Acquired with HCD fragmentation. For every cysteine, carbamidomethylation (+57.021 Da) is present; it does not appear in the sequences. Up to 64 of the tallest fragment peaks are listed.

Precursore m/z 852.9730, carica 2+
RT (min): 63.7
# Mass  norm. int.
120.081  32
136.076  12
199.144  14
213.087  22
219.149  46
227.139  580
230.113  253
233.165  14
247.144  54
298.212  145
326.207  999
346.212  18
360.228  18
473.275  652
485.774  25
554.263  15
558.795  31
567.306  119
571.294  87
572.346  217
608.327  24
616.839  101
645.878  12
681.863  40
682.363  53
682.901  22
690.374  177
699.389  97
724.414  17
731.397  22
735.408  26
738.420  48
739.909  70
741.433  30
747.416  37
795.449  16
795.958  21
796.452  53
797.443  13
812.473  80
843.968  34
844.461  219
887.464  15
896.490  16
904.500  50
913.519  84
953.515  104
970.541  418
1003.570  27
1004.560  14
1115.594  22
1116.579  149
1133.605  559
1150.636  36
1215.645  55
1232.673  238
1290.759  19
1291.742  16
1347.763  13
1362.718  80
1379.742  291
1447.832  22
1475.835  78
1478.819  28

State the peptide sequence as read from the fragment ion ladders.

The neutral mass calculated from the precursor m/z 852.9730 and charge 2+ is 1703.931 Da.

In the y series, reading runs from the C-terminus and begins at water plus a proton (19.018):
y2 230.113: +211.095 = a gap, perhaps N + P
y? 571.294: +341.181 = unidentified residues
y? 699.389: +128.095 = K
y? 812.473: +113.084 = L/I
y? 913.519: +101.046 = T
y? 970.541: +57.022 = G
y? 1133.605: +163.064 = Y
y? 1232.673: +99.068 = V
y? 1379.742: +147.069 = F
y? 1478.819: +99.077 = V
Between the last y ion and the whole peptide (MH+): 226.12 = unidentified residues

b fragments, read from the N-terminus, starting with one proton (1.007):
b? 227.139: +226.132 = unidentified residues
b? 326.207: +99.068 = V
b? 473.275: +147.068 = F
b? 572.346: +99.071 = V
b? 735.408: +163.062 = Y
b? 1290.759: +555.351 = unidentified residues
b? 1475.835: +185.076 = a gap, perhaps A + N, or G + Q
Difference between MH+ less water and the last b ion: 211.09 = a gap, perhaps N + P

Across the two ladders, b 1290.759 to the complement of y 571.294: 156.11 = R

Putting the steps together: <gap 226.132>VFVYGTLKR<gap 185.076><gap 211.095>. This is not a full sequence. I and L are not distinguished.

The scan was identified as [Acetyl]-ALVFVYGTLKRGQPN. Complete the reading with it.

Gap 226.132 -> [Acetyl]-AL (226.132)
Gap 185.076 -> GQ (185.080)
Gap 211.095 -> PN (211.096)
Its calculated mass is 1703.936 Da, and the precursor gives 1703.931.

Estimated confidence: 99%
Peak labels:
imm(F)	120.081
imm(Y)	136.076
a2	199.144
y2-NH3	213.087
VF-CO internal	219.149
b2	227.139
y2	230.113
VF internal	247.144
a3	298.212
b3	326.207
VFV internal	346.212
LVF internal	360.228
b4	473.275
y9++	485.774
y5-NH3	554.263
y10-NH3++	558.795
y10++	567.306
y5	571.294
b5	572.346
y11-NH3++	608.327
y11++	616.839
b11++	645.878
y12-NH3++	681.863
y6-NH3	682.363
y12++	690.374
y6	699.389
y13-NH3++	731.397
b6	735.408
b13++	738.420
y13++	739.909
y7-NH3	795.449
y14++	796.452
y7	812.473
p-H2O++	843.968
p-NH3++	844.461
y8-NH3	896.490
y8	913.519
y9-NH3	953.515
y9	970.541
y10-H2O	1115.594
y10-NH3	1116.579
y10	1133.605
y11-NH3	1215.645
y11	1232.673
b11	1290.759
y12-NH3	1362.718
y12	1379.742
a13	1447.832
b13	1475.835
y13	1478.819